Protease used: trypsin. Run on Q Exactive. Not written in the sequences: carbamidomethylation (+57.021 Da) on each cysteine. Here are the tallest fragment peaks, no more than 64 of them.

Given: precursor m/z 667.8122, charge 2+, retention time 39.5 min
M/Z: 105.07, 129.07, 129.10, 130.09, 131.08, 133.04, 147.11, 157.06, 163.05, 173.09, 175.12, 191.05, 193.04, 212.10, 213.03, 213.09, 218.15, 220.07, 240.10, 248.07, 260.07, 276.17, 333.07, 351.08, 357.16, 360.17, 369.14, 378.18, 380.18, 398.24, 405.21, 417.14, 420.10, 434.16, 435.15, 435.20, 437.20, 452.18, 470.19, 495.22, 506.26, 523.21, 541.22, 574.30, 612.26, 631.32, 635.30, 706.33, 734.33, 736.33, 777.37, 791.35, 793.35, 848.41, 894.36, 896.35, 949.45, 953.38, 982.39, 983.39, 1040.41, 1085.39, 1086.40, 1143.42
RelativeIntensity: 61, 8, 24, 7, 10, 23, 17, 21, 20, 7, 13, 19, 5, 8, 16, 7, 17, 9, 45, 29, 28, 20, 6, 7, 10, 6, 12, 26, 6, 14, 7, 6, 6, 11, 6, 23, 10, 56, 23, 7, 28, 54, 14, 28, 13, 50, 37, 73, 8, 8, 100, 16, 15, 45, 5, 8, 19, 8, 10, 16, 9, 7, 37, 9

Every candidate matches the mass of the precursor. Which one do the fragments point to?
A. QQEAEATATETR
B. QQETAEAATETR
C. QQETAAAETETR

Answer: C
Per candidate, the matched b and y ions number 5 for A, 7 for B and 9 for C.

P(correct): 99%
What each peak is: 175.12 (y1) | 240.10 (b2-17) | 276.17 (y2) | 369.14 (b3-17) | 405.21 (y3) | 470.19 (b4-17) | 506.26 (y4) | 541.22 (b5-17) | 612.26 (b6-17) | 635.30 (y5) | 706.33 (y6) | 777.37 (y7) | 848.41 (y8) | 949.45 (y9)